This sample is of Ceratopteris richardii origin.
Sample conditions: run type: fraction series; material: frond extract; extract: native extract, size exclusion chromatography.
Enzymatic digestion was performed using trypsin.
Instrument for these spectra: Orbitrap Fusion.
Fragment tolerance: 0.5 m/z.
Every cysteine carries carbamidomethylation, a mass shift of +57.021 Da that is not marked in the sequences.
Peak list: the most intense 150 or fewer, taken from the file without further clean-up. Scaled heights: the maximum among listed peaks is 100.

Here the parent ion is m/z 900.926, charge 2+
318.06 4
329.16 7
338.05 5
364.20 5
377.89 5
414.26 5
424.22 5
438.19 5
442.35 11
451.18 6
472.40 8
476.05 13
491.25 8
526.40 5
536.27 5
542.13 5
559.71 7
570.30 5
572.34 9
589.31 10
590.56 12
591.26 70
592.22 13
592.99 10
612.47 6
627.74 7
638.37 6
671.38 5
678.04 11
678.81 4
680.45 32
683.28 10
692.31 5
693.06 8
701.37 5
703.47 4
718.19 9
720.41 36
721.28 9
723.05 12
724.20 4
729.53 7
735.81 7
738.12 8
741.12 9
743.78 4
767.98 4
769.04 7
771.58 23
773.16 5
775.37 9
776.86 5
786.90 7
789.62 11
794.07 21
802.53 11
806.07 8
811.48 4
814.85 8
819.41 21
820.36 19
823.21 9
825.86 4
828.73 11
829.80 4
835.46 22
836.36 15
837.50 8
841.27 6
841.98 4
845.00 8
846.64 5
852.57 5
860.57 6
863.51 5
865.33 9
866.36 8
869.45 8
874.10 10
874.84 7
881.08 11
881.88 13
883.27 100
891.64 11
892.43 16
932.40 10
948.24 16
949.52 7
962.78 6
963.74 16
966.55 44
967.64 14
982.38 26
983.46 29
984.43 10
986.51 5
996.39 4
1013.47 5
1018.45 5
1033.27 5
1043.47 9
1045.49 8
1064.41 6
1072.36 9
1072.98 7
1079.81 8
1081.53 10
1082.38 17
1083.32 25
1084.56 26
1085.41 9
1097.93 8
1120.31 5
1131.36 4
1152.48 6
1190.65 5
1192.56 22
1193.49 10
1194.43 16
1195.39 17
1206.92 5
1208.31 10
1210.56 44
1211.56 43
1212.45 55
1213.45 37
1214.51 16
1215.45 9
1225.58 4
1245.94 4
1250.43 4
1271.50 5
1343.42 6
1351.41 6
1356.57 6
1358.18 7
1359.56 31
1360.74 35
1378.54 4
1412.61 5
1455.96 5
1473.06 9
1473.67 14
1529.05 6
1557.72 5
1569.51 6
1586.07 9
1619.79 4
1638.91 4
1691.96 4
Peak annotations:
414.26 a4
424.22 b4-H2O
442.35 b4
572.34 b5-NH3
589.31 b5
591.26 y5
592.22 y5 isotope
680.45 y11 2+
701.37 b6-NH3
720.41 y6
721.28 y6 isotope
819.41 b7
835.46 y7
836.36 y7 isotope
949.52 b8-NH3
966.55 b8
967.64 b8 isotope
982.38 y8
1064.41 b9-NH3
1081.53 b9
1083.32 y9
1192.56 b10-H2O
1210.56 b10
1212.45 y10
1213.45 y10 isotope
1359.56 y11
Best match: SQILFETFDEPFDGR - very high, 99%
Mods: none | Explained intensity: 33% | Backbone bonds with an ion: 7 of 14 | From protein: Calnexin (KP509_17G045700, A0A8T2SXH7) | Residues: 22-36 | Organism: Ceratopteris richardii | Measured neutral mass: 1799.837 Da | Termini: one end was not made by the enzyme